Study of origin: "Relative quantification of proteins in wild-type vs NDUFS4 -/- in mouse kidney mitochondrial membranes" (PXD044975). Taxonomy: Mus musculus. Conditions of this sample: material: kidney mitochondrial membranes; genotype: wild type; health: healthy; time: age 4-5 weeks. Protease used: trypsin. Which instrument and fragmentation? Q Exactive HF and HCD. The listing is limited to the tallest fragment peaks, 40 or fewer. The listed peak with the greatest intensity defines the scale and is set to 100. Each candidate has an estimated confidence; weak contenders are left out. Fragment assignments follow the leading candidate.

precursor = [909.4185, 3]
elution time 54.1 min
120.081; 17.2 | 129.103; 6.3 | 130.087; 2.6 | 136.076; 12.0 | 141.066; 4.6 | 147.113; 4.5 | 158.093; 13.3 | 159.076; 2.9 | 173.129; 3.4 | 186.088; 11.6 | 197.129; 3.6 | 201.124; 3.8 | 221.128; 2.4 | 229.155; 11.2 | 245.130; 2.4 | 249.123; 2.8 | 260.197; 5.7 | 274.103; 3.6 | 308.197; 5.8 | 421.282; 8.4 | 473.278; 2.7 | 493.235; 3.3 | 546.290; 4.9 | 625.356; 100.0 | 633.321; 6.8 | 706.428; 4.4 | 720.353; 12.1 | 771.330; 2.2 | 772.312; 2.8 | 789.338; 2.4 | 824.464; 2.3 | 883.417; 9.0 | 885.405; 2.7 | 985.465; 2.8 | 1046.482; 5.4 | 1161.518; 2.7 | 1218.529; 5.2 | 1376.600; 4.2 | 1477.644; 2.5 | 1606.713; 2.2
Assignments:
147.113 y1
260.197 y2
546.290 y5
633.321 y6
720.353 y7
883.417 y8
1046.482 y9
1161.518 y10
1218.529 y11
1376.600 y13
1477.644 y14
186.088 b2
789.338 b8
129.103 y1-18
130.087 y1-17
1606.713 y15-18
771.330 b8-18
772.312 b8-17
885.405 b9-17
985.465 b10-18
158.093 a2
141.066 internal AS-18
159.076 internal AS
173.129 internal TV-28
201.124 internal TV
221.128 internal FT-28
249.123 internal FT
274.103 internal TGD
120.081 Imm-F
136.076 Imm-Y
Hits:
- NASTDNSVITVFTGTGDYYSSGNDLK	0.99
Mods: none
Chemical formula: C116H176N30O46
Calculated monoisotopic mass: 2725.2355 Da
Error: -0.7 ppm
Explained intensity: 53%
Bonds covered: 13 of 25
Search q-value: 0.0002
Protein match: Enoyl-CoA delta isomerase 3, peroxisomal (Eci3, Q78JN3)
Protein positions: 100-125
Protein's organism: Mus musculus
Observed mass: 2725.234 Da